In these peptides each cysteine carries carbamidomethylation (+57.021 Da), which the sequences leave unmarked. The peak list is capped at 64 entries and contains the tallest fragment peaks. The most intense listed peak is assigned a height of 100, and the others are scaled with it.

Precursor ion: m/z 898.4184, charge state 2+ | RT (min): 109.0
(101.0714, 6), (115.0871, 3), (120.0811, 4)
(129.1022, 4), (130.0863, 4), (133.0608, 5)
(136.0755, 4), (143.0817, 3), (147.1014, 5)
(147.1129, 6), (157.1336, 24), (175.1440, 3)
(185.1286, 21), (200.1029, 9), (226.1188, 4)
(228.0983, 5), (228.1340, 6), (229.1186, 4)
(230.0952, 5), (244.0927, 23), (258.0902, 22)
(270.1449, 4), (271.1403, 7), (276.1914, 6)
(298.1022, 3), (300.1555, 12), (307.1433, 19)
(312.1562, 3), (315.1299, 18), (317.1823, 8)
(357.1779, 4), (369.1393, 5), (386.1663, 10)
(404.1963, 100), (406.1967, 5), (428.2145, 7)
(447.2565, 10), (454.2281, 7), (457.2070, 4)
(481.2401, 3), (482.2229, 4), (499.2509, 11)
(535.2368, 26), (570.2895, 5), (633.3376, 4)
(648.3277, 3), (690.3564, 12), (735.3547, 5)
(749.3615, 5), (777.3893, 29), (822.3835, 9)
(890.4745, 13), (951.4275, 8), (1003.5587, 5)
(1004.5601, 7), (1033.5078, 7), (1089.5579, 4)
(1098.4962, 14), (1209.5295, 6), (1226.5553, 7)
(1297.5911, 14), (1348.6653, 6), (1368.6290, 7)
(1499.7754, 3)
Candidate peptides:
- ALDQAAQFESSIMPCK (0.90)
Formula: C76H122N20O26S2
Theoretical neutral mass: 1794.8281 Da
Error: -3.2 ppm
Bonds covered: 13 of 15
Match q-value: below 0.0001
Measured neutral mass: 1794.822 Da
Order taken from the database: A1-L2, S11-I12
Explained peaks:
(101.0714, 6) = Q immonium, (115.0871, 3) = AA-CO internal, (120.0811, 4) = F immonium
(129.1022, 4) = y1-H2O, (130.0863, 4) = y1-NH3, (133.0608, 5) = ?
(136.0755, 4) = ?, (143.0817, 3) = AA internal, (147.1014, 5) = ?
(147.1129, 6) = y1, (157.1336, 24) = a2, (175.1440, 3) = ?
(185.1286, 21) = b2, (200.1029, 9) = QA internal, (226.1188, 4) = ?
(228.0983, 5) = ?, (228.1340, 6) = ?, (229.1186, 4) = LD internal
(230.0952, 5) = PC-CO internal, (244.0927, 23) = DQ internal, (258.0902, 22) = PC internal
(270.1449, 4) = ?, (271.1403, 7) = QAA internal, (276.1914, 6) = ?
(298.1022, 3) = ?, (300.1555, 12) = b3, (307.1433, 19) = y2
(312.1562, 3) = ?, (315.1299, 18) = DQA internal, (317.1823, 8) = ?
(357.1779, 4) = LDQ internal, (369.1393, 5) = ?, (386.1663, 10) = DQAA internal
(404.1963, 100) = y3, (406.1967, 5) = ?, (428.2145, 7) = b4
(447.2565, 10) = ?, (454.2281, 7) = ?, (457.2070, 4) = ?
(481.2401, 3) = b5-H2O, (482.2229, 4) = b5-NH3, (499.2509, 11) = b5
(535.2368, 26) = y4, (570.2895, 5) = b6, (633.3376, 4) = ?
(648.3277, 3) = ?, (690.3564, 12) = ?, (735.3547, 5) = y6
(749.3615, 5) = ?, (777.3893, 29) = ?, (822.3835, 9) = y7
(890.4745, 13) = ?, (951.4275, 8) = y8, (1003.5587, 5) = ?
(1004.5601, 7) = ?, (1033.5078, 7) = ?, (1089.5579, 4) = ?
(1098.4962, 14) = y9, (1209.5295, 6) = y10-NH3, (1226.5553, 7) = y10
(1297.5911, 14) = y11, (1348.6653, 6) = ?, (1368.6290, 7) = y12
(1499.7754, 3) = ?

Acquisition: The material is from Chlamydomonas reinhardtii. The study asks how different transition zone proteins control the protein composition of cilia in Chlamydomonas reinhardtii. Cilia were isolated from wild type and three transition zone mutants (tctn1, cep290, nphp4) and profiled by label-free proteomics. Cilia isolated by pH shock deciliation and sucrose gradient; RIPA lysis, acetone precipitation, reduction/alkylation, trypsin digestion in SDC; nano-LC C18 (EASY-nLC1200) on Q Exactive HF-X, DDA top 20 HCD; label-free quantification. Proteolysis: trypsin. Fragmentation method: HCD.